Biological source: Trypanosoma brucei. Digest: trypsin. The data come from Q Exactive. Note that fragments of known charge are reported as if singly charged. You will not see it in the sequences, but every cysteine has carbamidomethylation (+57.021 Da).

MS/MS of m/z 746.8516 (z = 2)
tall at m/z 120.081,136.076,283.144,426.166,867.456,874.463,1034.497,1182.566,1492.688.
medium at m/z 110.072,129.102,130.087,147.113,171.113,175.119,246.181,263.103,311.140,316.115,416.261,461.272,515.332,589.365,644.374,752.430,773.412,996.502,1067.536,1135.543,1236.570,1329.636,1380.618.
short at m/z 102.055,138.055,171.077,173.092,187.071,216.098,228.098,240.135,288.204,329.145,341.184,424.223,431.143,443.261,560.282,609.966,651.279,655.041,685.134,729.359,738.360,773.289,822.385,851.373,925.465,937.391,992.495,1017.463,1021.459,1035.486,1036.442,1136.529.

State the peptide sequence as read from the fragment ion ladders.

Given a precursor m/z of 746.8516 and a charge of 2+, the neutral mass equals 1491.689 Da.

Here is the y series, read from the C-terminus and starting from water plus a proton (19.018):
y1 147.113: +128.095 = K
y2 246.181: +99.068 = V
y4 461.272: +215.091 = a gap, perhaps N + T, or Q + S
y5 589.365: +128.093 = K
y6 752.430: +163.065 = Y
y7 867.456: +115.026 = D
y8 996.502: +129.046 = E
y9 1067.536: +71.034 = A
y10 1182.566: +115.030 = D
y11 1329.636: +147.070 = F
Whole peptide (MH+) minus the last y ion: 163.06 = Y

b series, N-terminal residue first, counted from a proton (1.007):
b2 311.140: +310.133 = a gap, perhaps F + Y
b3 426.166: +115.026 = D

From these steps alone: YFDAEDYK(215.091 Da)VK.

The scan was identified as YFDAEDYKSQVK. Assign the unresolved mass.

Gap 215.091 -> SQ (215.091)
Its calculated mass is 1491.688 Da, and the precursor gives 1491.689.

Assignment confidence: confident
Peak labels:
ion	m/z
y(1)	147.113
y(2)	246.181
y(4)	461.272
y(5)	589.365
y(6)	752.430
y(7)	867.456
y(8)	996.502
y(9)	1067.536
y(10)	1182.566
y(11)	1329.636
b(2)	311.140
b(3)	426.166
y(1)-18	129.102
y(1)-17	130.087
y(4)-18	443.261
a(2)	283.144
parent	1492.688
DA internal	187.071
SQ internal	216.098
FD internal	263.103
DAE internal	316.115
DAED internal	431.143
E immonium	102.055
F immonium	120.081
Y immonium	136.076